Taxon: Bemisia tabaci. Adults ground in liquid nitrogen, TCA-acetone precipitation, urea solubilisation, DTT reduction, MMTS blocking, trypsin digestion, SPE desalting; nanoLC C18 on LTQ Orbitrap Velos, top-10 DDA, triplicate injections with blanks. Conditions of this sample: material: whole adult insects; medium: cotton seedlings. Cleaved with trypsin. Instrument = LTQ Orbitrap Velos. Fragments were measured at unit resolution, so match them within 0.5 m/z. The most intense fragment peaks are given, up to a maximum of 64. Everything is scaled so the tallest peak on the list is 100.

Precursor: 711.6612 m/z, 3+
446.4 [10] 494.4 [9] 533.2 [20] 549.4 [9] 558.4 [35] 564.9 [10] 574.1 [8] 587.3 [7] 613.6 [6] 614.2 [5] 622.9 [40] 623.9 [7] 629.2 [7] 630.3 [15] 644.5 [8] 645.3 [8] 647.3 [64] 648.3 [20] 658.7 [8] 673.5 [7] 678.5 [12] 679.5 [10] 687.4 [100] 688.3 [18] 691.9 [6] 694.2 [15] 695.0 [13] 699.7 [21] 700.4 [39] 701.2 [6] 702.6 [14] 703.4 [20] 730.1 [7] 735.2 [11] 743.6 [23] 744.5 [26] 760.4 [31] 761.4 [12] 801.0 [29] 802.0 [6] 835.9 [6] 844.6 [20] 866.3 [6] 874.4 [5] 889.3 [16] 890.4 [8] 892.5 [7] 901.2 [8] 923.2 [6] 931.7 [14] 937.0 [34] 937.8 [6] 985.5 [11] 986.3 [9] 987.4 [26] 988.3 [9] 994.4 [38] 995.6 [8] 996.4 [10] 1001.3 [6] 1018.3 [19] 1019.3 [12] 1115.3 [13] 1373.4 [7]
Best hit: AAESERDDLQEEINSNANK 99%
Intensity explained: 63%
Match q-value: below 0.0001
Protein match: Myosin heavy chain, non-muscle (BEMITA_LOCUS4363, A0A9P0CAJ2)
Precursor neutral mass: 2131.962 Da
Order not shown by the fragments: S4-D8
Assignments: 687.4 is b12++; 647.3 is y6+; 622.9 is b11++; 994.4 is b18++; 558.4 is b10++; 937.0 is b17++; 760.4 is y7+; 801.0 is b14++; 987.4 is b9+; 533.2 is y5+; 844.6 is b15++; 648.3 is y6+ isotope; 1018.3 is y9+; 889.3 is y8+; 630.3 is y11++ or y6-NH3+; 931.7 is y16++; 761.4 is y7+ isotope; 1019.3 is y9+ isotope; 996.4 is y17++; 564.9 is y10-H2O++; 988.3 is b9+ isotope; 494.4 is b9++; 549.4 is b10-H2O++ or y14+++; 890.4 is y8+ isotope; 574.1 is y10++; 901.2 is b16++; 629.2 is y6-H2O+; 892.5 is b16-H2O++; 1373.4 is b12+; 874.4 is b8+